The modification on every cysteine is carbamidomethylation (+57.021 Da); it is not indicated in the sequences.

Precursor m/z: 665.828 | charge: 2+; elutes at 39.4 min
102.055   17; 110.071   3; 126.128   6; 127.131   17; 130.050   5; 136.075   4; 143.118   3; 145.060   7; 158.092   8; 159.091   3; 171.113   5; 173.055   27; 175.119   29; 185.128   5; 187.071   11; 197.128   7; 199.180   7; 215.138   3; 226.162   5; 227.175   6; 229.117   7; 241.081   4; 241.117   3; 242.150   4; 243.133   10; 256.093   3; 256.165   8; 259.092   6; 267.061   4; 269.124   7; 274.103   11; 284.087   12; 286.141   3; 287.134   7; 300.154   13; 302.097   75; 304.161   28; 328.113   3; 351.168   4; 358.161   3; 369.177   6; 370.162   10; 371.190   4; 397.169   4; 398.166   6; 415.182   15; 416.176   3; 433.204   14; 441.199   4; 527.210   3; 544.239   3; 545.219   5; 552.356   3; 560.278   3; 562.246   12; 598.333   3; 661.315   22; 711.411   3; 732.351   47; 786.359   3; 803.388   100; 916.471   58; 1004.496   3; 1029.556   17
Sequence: DGELLAAVEEER, probability 99%
Chemical formula: C55H91N15O23; Intensity explained: 84%; Backbone bonds with an ion: 10 of 11; Neutral mass: 1329.641 Da; Order not fixed by the main ion series: D1-G2
Identified fragments: imm(E) at 102.055, internal-AV-28 at 143.118, a2 at 145.060, y1-17 at 158.092, internal-AV at 171.113, b2 at 173.055, y1 at 175.119, internal-LA at 185.128, internal-GE at 187.071, internal-LL-28 at 199.180, internal-EL-28 at 215.138, internal-LL at 227.175, internal-VE at 229.117, internal-EE-18 at 241.081, internal-AAV at 242.150, internal-EL at 243.133, internal-LAA at 256.165, internal-EE at 259.092, a3 at 274.103, b3-18 at 284.087, y2-17 at 287.134, internal-GEL at 300.154, b3 at 302.097, y2 at 304.161, internal-VEE at 358.161, internal-AAVE at 371.190, b4-18 at 397.169, b4 at 415.182, y3-17 at 416.176, y3 at 433.204, y4-18 at 544.239, y4-17 at 545.219, y4 at 562.246, y5 at 661.315, y6 at 732.351, y7-17 at 786.359, y7 at 803.388, y8 at 916.471, y9 at 1029.556

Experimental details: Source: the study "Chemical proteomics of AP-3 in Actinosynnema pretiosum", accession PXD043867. The sample was prepared from Actinosynnema pretiosum. The study asks which proteins of the ansamitocin P-3 (AP-3) producer Actinosynnema pretiosum bind its own product. Cell lysates were photo-crosslinked with an AP-3-derived diazirine-alkyne probe (QG-YNE) or a control probe lacking AP-3 (dead-YNE), enriched on streptavidin, and compared by TMT 2-plex in three assays with different UV exposure times. Conditions of this sample: strain: ATCC 31280; material: mycelium cell lysate; genotype: wild type; extract: photoaffinity probe pull-down, streptavidin enrichment; tmt mix: dead-YNE control probe (126) and QG-YNE AP-3 probe (127). Proteins were proteolysed with trypsin. The fragmentation method was HCD, and the measurements were made on Orbitrap Fusion Lumos.